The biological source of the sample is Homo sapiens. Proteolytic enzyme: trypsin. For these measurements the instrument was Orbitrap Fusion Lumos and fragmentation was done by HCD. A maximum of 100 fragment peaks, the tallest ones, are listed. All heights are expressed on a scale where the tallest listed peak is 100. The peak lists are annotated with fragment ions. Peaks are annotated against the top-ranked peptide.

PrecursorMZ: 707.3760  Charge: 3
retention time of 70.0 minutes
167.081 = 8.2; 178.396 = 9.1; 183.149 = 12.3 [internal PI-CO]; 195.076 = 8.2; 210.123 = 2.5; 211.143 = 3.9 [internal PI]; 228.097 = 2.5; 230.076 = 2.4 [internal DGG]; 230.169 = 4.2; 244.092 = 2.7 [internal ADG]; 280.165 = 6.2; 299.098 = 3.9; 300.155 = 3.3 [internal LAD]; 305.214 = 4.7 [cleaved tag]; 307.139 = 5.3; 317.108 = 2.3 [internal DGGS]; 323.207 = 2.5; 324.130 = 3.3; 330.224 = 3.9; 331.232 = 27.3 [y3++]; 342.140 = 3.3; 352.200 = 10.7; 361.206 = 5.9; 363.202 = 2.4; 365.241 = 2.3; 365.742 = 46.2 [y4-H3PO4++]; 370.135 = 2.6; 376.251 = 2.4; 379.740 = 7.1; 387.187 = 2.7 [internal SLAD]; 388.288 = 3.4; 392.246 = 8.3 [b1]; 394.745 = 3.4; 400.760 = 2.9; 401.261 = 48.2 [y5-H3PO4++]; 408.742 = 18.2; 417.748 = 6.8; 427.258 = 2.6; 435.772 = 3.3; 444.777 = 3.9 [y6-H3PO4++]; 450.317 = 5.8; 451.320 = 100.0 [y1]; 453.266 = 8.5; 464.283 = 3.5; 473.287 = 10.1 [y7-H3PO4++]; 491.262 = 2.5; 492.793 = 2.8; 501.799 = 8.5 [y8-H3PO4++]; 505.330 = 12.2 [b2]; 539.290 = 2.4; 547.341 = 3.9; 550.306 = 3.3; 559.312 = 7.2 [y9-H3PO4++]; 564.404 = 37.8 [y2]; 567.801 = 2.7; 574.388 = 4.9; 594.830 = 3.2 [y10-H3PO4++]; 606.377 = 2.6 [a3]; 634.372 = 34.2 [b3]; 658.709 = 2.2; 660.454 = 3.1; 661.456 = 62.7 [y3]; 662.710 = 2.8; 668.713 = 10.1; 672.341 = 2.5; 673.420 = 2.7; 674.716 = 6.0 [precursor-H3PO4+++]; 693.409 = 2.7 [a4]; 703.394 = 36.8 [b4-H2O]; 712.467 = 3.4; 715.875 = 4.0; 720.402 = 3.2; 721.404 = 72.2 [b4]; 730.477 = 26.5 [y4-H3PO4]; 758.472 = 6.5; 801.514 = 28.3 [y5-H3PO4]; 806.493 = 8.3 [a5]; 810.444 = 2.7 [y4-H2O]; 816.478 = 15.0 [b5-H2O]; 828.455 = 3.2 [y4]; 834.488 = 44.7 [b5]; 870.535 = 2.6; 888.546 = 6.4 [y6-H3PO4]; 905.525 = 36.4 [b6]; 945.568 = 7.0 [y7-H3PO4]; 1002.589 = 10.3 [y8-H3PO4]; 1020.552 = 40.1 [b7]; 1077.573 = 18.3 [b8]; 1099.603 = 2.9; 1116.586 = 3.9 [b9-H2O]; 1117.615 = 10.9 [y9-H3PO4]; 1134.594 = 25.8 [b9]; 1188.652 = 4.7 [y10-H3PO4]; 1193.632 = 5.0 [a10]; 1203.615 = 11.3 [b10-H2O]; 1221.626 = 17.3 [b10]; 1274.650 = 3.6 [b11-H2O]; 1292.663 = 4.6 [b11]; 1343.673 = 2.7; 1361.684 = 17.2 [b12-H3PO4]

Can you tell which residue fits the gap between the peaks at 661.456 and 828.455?
A gap of 166.999 fits serine (S) with phosphorylation, residue mass 166.998.

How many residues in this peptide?
15 residues.

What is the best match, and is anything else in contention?
  (+304.21)-SLESLADGGSAS(+79.97)PIK(+304.21) | almost certain, 99%